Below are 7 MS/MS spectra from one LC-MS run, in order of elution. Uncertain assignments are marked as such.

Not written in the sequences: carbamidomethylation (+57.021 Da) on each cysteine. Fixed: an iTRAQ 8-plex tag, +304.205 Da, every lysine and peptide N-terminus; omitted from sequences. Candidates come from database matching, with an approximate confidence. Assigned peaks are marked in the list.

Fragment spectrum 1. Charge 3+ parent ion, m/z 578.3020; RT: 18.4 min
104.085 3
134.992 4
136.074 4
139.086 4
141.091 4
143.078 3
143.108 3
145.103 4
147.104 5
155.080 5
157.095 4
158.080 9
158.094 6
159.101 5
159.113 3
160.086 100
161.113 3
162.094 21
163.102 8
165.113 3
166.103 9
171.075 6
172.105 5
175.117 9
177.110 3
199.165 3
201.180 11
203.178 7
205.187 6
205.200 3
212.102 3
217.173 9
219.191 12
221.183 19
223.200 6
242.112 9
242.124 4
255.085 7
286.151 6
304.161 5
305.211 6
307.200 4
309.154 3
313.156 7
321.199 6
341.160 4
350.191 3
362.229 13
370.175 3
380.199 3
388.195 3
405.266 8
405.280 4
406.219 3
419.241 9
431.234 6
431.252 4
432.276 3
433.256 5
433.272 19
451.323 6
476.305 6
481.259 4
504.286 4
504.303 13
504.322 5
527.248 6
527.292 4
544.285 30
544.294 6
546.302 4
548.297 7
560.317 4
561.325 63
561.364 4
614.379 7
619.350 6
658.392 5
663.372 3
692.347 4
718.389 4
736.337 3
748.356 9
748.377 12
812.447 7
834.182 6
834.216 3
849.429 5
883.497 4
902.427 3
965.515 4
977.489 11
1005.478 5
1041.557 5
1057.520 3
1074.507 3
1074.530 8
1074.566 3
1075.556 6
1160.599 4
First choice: not identified
Neutral mass: 1731.884 Da

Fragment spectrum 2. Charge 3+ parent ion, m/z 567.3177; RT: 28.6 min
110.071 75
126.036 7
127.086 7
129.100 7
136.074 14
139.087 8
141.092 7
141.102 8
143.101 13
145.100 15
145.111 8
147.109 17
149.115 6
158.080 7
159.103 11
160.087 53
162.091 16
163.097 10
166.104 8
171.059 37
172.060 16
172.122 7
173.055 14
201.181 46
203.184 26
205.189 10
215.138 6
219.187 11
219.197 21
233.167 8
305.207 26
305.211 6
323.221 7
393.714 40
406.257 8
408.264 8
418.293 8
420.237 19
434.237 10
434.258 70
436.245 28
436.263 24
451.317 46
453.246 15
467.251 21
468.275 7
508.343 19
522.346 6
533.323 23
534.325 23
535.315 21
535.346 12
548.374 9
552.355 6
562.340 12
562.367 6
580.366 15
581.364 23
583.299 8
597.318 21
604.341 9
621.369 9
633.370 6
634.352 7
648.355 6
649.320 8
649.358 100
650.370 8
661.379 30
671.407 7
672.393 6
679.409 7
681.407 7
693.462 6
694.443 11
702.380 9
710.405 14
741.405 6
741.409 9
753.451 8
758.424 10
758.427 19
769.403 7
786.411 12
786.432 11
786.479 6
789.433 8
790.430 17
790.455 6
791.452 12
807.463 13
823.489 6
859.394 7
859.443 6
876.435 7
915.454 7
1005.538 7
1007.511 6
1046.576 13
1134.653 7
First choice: none found
Neutral mass: 1698.931 Da

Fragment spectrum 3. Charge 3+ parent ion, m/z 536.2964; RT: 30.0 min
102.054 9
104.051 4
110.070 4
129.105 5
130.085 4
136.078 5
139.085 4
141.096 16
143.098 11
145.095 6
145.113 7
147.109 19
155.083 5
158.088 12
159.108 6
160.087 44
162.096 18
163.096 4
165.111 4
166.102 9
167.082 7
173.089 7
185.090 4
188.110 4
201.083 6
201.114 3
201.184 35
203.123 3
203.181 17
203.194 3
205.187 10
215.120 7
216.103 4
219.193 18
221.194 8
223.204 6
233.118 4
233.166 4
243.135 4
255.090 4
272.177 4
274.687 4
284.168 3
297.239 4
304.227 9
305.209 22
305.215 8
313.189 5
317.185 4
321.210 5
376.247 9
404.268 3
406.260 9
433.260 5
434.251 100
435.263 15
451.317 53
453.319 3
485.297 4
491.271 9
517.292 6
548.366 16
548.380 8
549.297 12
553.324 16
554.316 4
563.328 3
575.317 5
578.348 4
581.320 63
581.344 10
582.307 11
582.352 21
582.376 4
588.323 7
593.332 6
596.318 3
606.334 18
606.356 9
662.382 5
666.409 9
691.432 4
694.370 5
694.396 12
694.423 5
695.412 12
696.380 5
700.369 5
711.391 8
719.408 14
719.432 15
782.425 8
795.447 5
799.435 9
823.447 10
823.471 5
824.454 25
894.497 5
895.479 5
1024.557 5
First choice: unassigned
Neutral mass: 1605.867 Da

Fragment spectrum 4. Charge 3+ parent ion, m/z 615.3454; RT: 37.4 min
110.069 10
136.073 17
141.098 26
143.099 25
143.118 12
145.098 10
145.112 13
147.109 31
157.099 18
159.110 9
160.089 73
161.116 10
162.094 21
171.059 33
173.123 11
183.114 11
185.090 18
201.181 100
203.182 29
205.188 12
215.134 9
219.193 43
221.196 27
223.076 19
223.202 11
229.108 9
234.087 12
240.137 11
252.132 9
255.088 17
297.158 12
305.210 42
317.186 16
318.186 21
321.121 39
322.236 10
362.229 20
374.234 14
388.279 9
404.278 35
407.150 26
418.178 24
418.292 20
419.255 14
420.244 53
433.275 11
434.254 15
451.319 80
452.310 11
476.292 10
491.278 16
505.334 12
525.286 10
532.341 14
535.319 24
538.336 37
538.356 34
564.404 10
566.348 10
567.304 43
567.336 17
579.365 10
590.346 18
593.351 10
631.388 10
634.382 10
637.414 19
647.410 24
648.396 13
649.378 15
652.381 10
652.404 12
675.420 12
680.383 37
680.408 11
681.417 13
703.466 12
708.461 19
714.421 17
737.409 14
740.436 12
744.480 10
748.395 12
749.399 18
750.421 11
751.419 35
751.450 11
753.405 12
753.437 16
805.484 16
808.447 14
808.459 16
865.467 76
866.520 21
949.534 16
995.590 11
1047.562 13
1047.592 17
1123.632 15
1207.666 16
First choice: no confident match
Neutral mass: 1843.014 Da

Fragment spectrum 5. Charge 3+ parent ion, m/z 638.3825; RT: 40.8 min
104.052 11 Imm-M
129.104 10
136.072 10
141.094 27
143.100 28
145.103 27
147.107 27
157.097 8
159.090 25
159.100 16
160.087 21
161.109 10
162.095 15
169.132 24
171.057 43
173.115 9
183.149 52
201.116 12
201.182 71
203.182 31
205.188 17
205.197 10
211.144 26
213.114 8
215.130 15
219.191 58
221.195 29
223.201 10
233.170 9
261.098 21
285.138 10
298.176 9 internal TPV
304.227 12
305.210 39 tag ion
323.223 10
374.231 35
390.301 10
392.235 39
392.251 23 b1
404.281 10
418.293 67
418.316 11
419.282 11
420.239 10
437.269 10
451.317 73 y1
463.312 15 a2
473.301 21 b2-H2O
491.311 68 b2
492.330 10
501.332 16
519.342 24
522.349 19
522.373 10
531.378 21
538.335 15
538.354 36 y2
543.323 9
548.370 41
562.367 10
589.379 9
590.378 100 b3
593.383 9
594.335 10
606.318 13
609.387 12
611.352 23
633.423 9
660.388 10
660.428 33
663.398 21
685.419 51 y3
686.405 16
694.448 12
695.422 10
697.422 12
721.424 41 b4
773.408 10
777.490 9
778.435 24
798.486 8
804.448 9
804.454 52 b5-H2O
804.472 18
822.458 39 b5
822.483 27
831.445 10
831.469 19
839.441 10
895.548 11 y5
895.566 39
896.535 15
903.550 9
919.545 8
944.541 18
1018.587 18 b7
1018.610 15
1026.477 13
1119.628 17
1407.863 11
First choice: SVVMTPVPLFSK - 99%
Mods: only the fixed ones; Calculated monoisotopic mass: 1912.1317 Da; Error: -3.2 ppm; Neutral mass: 1912.126 Da; Order not fixed by the main ion series: P6-V7, P8-L9

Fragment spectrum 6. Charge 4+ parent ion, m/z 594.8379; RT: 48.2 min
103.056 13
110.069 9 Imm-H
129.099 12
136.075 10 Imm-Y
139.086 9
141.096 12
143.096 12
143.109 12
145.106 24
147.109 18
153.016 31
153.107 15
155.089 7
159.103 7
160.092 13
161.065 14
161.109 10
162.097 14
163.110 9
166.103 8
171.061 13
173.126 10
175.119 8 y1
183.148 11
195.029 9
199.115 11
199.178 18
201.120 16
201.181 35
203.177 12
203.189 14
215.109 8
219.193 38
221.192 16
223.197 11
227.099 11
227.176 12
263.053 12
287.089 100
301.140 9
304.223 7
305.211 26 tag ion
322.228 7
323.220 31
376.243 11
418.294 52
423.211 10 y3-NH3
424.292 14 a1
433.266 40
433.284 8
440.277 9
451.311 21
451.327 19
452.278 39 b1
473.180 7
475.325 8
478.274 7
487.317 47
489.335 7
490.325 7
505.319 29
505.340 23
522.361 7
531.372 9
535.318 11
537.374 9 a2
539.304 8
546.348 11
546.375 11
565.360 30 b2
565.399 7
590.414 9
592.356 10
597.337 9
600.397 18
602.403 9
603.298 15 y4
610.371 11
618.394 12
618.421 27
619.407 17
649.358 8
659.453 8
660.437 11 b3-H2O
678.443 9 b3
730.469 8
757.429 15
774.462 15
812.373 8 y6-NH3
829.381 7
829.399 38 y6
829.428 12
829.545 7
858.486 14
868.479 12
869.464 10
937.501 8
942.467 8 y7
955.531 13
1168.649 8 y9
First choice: FLLSDQSLLLLPEYHQR - 60%
Neutral mass: 2375.322 Da

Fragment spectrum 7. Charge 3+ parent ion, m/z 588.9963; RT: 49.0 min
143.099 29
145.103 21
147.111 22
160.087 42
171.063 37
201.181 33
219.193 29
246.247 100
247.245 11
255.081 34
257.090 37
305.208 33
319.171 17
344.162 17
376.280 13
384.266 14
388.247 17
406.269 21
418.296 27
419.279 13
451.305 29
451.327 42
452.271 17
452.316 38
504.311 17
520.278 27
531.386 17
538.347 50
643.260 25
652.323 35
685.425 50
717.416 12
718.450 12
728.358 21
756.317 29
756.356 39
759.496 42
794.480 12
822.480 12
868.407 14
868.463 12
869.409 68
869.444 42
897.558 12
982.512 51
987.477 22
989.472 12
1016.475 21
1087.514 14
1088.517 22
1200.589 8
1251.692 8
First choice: unidentified
Neutral mass: 1763.967 Da

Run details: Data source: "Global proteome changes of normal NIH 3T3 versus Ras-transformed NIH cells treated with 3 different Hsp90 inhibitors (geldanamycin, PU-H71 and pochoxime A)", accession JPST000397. Taxonomy: Mus musculus. Sample conditions: material: cultured fibroblast cells; time: 24 h treatment; medium: DMEM with 10% fetal bovine serum; mixed in run: normal NIH-3T3 and Ras-transformed NIH-3T3 cells treated with vehicle (DMSO), geldanamycin, PU-H71 or pochoxime A. Protease used: trypsin. Measured on TripleTOF 5600.